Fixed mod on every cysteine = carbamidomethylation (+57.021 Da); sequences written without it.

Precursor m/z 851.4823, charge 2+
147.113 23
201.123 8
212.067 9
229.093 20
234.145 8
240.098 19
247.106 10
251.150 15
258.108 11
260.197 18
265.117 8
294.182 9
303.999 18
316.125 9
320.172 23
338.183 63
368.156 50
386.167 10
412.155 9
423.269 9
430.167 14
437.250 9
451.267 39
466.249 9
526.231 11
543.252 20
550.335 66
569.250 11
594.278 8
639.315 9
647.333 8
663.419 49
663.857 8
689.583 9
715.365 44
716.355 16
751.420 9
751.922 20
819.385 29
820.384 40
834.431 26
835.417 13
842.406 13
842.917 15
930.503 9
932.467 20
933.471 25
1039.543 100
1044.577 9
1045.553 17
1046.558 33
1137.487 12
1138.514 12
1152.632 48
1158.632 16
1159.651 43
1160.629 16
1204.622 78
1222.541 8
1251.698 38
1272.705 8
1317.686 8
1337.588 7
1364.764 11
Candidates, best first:
1. ISHLVLPVQPENDLK	0.99
Formula: C77H128N20O23
Precursor error: +2.3 ppm
Bonds covered: 8 of 14
Species: Bos taurus
Residues the ladder does not order: I1-S2, P7-Q9, P10-D13
Interpreted peaks: 147.113 (y1) | 201.123 (b2) | 260.197 (y2) | 320.172 (b3-H2O) | 338.183 (b3) | 423.269 (a4) | 437.250 (int. SHLV) | 451.267 (b4) | 550.335 (b5) | 663.419 (b6) | 715.365 (y6) | 751.420 (y13++) | 1039.543 (y9) | 1152.632 (y10) | 1251.698 (y11) | 1364.764 (y12)

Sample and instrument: Organism: Bos taurus. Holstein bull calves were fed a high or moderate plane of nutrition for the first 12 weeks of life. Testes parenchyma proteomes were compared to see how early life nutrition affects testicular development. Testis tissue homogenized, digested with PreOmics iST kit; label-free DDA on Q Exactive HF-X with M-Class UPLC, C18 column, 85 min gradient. Recorded for this sample: material: testes parenchyma. Cleavage enzyme: trypsin. The data were collected using HCD fragmentation.